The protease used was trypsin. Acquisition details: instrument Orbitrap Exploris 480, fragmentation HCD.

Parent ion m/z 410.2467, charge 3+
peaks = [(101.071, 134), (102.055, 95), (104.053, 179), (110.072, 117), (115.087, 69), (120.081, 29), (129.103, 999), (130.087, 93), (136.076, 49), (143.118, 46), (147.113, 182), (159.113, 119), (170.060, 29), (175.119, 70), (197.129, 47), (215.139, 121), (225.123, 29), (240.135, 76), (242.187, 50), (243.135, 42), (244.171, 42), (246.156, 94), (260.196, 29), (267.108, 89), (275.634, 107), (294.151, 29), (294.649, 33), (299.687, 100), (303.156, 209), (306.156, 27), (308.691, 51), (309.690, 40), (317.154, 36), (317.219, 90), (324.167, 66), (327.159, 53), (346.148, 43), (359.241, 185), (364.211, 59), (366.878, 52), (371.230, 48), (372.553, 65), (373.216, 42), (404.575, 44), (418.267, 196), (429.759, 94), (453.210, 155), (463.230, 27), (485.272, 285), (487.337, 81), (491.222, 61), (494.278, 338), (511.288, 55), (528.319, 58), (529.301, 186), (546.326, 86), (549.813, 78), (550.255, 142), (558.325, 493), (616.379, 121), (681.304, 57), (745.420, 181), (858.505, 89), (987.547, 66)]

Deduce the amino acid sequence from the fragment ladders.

Taking the precursor at m/z 410.2467 with its charge of 3+, we get a neutral mass of 1227.718 Da.

The y series goes from the C-terminus, and its starting value is water plus a proton (19.018):
y1 175.119: +156.101 = R
y2 246.156: +71.037 = A
y3 359.241: +113.085 = L/I
y4 487.337: +128.096 = K
y5 616.379: +129.042 = E
y6 745.420: +129.041 = E
y7 858.505: +113.085 = L/I
y8 987.547: +129.042 = E
From the final y ion to the full peptide (MH+): 241.18 = a gap that may be K + L/I (this step gives no order)

Start at 1.007 (a proton) and follow the b series from the N-terminus:
b2 242.187: +241.180 = a gap that may be K + L/I (this step gives no order)
b3 371.230: +129.043 = E

Putting the steps together: [241.180 Da]ELEEKLAR. This is not a full sequence. L stands for leucine or isoleucine, which have the same mass.

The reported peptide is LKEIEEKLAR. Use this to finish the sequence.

LK accounts for the 241.180 gap (calc. 241.179).
Total: 1227.719 Da calculated, 1227.718 Da from the precursor.

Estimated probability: 99%
Assignments: 102.06 -> immonium E; 175.12 -> y1; 242.19 -> b2; 244.17 -> y4^2+; 246.16 -> y2; 299.69 -> y5-18^2+; 308.69 -> y5^2+; 359.24 -> y3; 364.21 -> y6-18^2+; 371.23 -> b3; 372.55 -> y9^3+; 373.22 -> y6^2+; 404.58 -> prec-17^3+; 429.76 -> y7^2+; 485.27 -> y8-18^2+; 487.34 -> y4; 494.28 -> y8^2+; 549.81 -> y9-17^2+; 558.33 -> y9^2+; 616.38 -> y5; 745.42 -> y6; 858.51 -> y7; 987.55 -> y8
Likely also present: SVHEPMQTGLK [z=3] - 147.11 -> y1; 260.20 -> y2; 317.22 -> y3; 324.17 -> b3; 418.27 -> y4; 453.21 -> b4; 546.33 -> y5; 681.30 -> b6